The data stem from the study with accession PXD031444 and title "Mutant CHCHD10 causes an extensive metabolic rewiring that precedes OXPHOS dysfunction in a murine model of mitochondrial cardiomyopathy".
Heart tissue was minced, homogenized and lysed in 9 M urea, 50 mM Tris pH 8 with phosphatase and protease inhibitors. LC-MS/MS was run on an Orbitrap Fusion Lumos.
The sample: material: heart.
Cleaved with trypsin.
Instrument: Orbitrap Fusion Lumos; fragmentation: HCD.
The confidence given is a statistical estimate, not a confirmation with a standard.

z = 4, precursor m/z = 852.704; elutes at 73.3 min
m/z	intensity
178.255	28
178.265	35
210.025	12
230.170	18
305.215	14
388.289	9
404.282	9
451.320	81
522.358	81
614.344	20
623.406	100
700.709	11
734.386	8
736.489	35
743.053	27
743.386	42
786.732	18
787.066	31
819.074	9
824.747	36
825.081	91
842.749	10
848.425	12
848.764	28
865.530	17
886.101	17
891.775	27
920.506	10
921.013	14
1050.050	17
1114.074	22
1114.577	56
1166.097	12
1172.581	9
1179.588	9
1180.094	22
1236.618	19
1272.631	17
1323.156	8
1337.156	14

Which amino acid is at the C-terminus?
Lysine, written K.

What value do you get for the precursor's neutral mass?
The m/z less the proton mass (1.00728), all multiplied by 4, is 3406.787 Da.

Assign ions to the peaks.
y1 +K[+304.2071] 451.320 | y2 +A 522.358 | y3 +T 623.406 | y4 +L 736.489 | y5 +E 865.530 | b1 +[+304.2071]-V 404.282 | b10^2 920.506 | b13^2 +EEE 1114.074 | b13^3 743.053 | b14^2 +M 1179.588 | b14^3 786.732 | b15^2 +N 1236.618 | b15^3 824.747 | b16^3 +A 848.425 | whole tag 305.215 | b13^3 M+1 743.386 | b14^3 M+1 787.066 | b15^3 M+1 825.081 | b16^3 M+1 848.764 | b10^2 M+1 921.013 | b13^2 M+1 1114.577 | b14^2 M+1 1180.094

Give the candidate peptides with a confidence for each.
[+304.2071]-VK[+304.2071]EMTERLEDEEEMNAELTAK[+304.2071], 99%

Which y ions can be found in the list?
y1, y2, y3, y4 and y5.

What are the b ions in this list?
b1, b10, b13, b14, b15 and b16.

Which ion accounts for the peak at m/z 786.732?
m/z 786.732 is identified as b14^3, representing the first 14 residues (VKEMTERLEDEEEM), charge 3+.

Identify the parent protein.
Myosin-6 (Myh6, Q02566), residues 921 to 941; it is shared, with other genes numbering 1.